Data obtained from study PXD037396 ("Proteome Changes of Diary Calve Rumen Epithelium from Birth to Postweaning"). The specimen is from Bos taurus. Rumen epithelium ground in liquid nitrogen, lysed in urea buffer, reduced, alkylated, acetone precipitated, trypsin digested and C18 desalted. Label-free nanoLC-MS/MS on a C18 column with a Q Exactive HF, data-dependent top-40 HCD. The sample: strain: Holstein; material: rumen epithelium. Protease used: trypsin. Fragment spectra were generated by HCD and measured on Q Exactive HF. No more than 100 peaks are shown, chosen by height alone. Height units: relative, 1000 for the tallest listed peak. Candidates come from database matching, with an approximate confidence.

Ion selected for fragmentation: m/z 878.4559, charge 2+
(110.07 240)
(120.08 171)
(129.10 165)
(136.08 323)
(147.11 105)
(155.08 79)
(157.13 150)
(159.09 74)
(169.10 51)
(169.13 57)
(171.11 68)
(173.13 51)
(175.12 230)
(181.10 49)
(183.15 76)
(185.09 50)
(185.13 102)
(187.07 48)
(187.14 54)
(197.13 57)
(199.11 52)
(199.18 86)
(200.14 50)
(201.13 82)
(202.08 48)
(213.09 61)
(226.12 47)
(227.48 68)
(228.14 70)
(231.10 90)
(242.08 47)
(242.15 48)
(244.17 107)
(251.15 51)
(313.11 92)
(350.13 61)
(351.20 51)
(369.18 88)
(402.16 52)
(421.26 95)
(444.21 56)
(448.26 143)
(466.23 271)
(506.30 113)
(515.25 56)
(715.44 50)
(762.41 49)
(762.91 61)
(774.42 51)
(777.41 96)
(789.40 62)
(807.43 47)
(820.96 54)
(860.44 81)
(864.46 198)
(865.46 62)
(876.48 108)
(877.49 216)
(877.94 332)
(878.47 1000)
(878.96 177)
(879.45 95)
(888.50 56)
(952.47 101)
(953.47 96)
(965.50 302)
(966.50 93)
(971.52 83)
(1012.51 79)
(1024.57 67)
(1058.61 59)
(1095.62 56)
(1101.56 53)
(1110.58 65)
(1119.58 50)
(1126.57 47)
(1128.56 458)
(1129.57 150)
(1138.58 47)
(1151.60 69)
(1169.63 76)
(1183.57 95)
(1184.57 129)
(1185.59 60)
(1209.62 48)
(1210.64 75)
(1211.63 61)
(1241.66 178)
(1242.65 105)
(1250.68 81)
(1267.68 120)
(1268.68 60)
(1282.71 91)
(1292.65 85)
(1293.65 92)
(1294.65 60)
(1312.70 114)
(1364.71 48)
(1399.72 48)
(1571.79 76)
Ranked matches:
1. ALDGSALYTGSALDFVR (90%)
Modified residues: none
Molecular formula: C78H122N20O26
Monoisotopic mass: 1754.8839 Da
Precursor mass error: +7.6 ppm
Intensity explained: 29%
Source protein: Collagen alpha-3(VI) chain (COL6A3, E1BB91)
Position in protein: 516-532
Interpreted peaks: 175.12 is y1, 421.26 is y3, 807.43 is y7, 864.46 is y8, 965.50 is y9, 1128.56 is y10, 1241.66 is y11, 1312.70 is y12, 1399.72 is y13, 1571.79 is y15, 185.13 is b2, 444.21 is b5, 515.25 is b6, 1110.58 is y10-18, 157.13 is a2, 120.08 is imm(F), 136.08 is imm(Y), 865.46 is y8 13C, 966.50 is y9 13C, 1129.57 is y10 13C, 1242.65 is y11 13C